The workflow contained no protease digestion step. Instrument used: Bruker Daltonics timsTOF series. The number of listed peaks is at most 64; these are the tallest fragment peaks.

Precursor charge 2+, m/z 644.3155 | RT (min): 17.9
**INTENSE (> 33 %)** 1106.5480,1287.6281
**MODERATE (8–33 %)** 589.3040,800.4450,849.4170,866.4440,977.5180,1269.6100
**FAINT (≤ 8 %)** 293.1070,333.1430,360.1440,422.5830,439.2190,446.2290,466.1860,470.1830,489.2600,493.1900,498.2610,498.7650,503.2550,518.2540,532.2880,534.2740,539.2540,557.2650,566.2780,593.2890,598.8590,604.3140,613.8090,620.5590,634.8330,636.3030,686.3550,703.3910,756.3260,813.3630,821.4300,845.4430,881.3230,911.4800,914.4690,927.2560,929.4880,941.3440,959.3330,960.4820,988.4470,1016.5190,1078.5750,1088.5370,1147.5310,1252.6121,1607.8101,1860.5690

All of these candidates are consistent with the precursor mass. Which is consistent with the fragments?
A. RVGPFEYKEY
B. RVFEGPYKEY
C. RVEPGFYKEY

RVFEGPYKEY, candidate B.

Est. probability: 99%
Ions assigned: 1287.6281 prec, 1106.5480 b9, 849.4170 b7, 977.5180 b8, 589.3040 b5, 821.4300 a7, 532.2880 b4, 686.3550 b6, 1088.5370 b9-H2O, 439.2190 y3, 557.2650 y9-H2O^2+, 756.3260 y6, 960.4820 b8-NH3, 489.2600 b8^2+, 566.2780 y9^2+, 293.1070 y2-H2O, 518.2540 int(PYKE), 446.2290 int(GPYK)